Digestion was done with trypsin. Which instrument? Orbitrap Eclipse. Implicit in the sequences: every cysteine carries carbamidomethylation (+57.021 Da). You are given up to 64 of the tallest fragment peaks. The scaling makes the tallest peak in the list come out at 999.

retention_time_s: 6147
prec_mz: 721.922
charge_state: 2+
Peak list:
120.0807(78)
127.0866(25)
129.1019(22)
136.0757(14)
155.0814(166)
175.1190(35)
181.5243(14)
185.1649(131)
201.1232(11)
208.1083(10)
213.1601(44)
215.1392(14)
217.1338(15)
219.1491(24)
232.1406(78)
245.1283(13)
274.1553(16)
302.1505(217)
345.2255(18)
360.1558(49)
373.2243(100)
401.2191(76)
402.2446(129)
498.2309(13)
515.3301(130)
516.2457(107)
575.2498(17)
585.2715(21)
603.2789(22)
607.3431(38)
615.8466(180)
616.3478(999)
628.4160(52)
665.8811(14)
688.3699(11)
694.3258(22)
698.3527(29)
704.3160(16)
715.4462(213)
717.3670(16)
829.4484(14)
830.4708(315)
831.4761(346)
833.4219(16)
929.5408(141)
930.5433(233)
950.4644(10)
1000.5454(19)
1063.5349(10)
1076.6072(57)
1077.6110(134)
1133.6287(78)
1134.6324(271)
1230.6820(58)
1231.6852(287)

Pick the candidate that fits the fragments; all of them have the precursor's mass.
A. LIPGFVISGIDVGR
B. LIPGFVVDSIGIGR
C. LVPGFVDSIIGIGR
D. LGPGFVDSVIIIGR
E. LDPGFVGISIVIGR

Candidate C: LVPGFVDSIIGIGR. Matched b and y ions per candidate: 3 for A, 5 for B, 14 for C, 3 for D and 3 for E.

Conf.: 0.99
Assigned peaks: Imm-F = 120.0807 | y1 = 175.1190 | a2 = 185.1649 | b2 = 213.1601 | y2 = 232.1406 | internal-PGF = 302.1505 | y3 = 345.2255 | internal-VPGF = 401.2191 | y4 = 402.2446 | y5 = 515.3301 | internal-PGFVD = 516.2457 | internal-PGFVDS = 603.2789 | y12²⁺ = 615.8466 | y6 = 628.4160 | y7 = 715.4462 | y8 = 830.4708 | y9 = 929.5408 | y10 = 1076.6072 | y11 = 1133.6287 | y12 = 1230.6820